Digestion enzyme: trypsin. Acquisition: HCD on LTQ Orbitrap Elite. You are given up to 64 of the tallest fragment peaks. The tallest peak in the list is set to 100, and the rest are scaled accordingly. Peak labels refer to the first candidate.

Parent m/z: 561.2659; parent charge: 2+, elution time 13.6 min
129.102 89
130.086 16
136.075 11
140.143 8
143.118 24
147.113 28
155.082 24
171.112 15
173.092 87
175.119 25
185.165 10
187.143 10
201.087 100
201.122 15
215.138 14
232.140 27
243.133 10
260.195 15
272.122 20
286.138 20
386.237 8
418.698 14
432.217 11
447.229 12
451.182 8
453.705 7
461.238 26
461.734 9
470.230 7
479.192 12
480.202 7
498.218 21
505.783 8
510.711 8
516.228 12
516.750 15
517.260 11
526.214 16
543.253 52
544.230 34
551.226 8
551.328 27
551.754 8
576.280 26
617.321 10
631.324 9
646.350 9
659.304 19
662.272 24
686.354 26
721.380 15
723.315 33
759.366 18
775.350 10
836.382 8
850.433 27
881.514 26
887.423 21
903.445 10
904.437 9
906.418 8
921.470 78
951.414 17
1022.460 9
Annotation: y6 723.32, y5 576.28, y1 175.12, a2 143.12, y8-CH4SO 887.42, b3 286.14, y6-CH4SO 659.30, y8 951.41, b2 171.11, y7++ 418.70, y4 447.23, y9 1022.46, y7 836.38
Suggested sequence: VADIM(ox)ESNAR (0.99)
Elemental formula: C44H76N14O18S; Monoisotopic mass: 1120.5183 Da; Precursor mass error: -0.9 ppm; Share of listed intensity explained: 18%; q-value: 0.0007; Neutral mass: 1120.517 Da